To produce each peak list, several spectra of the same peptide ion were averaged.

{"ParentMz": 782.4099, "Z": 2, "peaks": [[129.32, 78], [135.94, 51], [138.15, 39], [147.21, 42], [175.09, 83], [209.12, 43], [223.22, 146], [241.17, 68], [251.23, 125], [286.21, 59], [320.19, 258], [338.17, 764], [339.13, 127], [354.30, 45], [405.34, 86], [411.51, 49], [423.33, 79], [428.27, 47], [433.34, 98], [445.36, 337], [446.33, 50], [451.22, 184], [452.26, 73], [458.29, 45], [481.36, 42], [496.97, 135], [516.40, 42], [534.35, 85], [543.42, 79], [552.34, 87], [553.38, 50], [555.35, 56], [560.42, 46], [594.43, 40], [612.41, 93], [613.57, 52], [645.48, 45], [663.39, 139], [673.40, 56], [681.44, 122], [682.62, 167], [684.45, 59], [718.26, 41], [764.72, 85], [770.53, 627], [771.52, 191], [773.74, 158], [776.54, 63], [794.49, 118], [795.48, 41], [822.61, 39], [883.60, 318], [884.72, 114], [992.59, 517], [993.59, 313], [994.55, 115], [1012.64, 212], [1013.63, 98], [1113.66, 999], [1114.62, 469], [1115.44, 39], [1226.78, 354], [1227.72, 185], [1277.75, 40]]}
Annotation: 175.09 [y1 +R]; 445.36 [y4 +NGV]; 560.42 [y5 +D]; 673.40 [y6 +L]; 770.53 [y7 +P]; 883.60 [y8 +L]; 1012.64 [y9 +E]; 1113.66 [y10 +T]; 1226.78 [y11 +I]; 682.62 [y12²⁺ +H]; 338.17 [b3 +EAH]; 451.22 [b4 +I]; 552.34 [b5 +T]; 681.44 [b6 +E]; 794.49 [b7 +L]; 428.27 [y4-NH3]; 543.42 [y5-NH3]; 320.19 [b3-H2O]; 433.34 [b4-H2O]; 534.35 [b5-H2O]; 663.39 [b6-H2O]; 776.54 [b7-H2O]; 423.33 [a4]; 773.74 [precursor-H2O²⁺]; 446.33 [y4 M+1]; 452.26 [b4 M+1]; 771.52 [y7 M+1]; 795.48 [b7 M+1]; 884.72 [y8 M+1]; 1013.63 [y9 M+1]; 1114.62 [y10 M+1]; 1227.72 [y11 M+1]
Leading candidate: EAHITELPLDNGVR, probability 0.99
Modified residues: none
Intensity explained: 70%

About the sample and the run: This one is from Zea mays. Which fragmentation method? HCD. Fragment m/z values are accurate only to about 0.5.